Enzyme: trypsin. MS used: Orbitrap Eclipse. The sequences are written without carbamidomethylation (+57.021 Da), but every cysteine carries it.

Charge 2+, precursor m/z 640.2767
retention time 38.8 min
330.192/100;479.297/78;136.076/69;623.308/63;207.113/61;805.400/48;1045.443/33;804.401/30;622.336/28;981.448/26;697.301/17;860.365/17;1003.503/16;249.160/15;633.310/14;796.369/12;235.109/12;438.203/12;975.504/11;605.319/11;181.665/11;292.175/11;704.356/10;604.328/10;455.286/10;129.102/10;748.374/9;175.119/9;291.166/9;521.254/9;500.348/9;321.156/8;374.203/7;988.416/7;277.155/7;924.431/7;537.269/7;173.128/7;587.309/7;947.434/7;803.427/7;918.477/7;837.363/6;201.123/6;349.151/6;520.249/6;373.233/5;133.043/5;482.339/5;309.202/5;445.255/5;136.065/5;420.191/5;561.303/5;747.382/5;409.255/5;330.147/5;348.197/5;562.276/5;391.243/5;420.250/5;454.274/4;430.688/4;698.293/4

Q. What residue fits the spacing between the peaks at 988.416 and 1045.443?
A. Gap: 57.027 | Match: glycine (G) | Residue mass: 57.021

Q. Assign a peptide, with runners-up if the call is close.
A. AYGGAYCVM[Oxidation]GSK - confident, 99%

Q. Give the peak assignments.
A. 129.10 [y1-H2O]; 133.04 [Imm-C(cam)]; 136.08 [Imm-Y]; 207.11 [a2]; 235.11 [b2]; 291.17 [y3]; 321.16 [a4]; 349.15 [b4]; 374.20 [y4-CH4SO]; 420.19 [b5]; 430.69 [y7++]; 438.20 [y4]; 520.25 [y5-NH3]; 537.27 [y5]; 697.30 [y6]; 796.37 [y7-CH4SO]; 860.37 [y7]; 924.43 [y9-CH4SO]; 981.45 [y10-CH4SO]; 988.42 [y9]; 1045.44 [y10]

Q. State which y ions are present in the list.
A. y3, y4, y5, y6, y7, y9 and y10.

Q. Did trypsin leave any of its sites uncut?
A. Zero missed sites.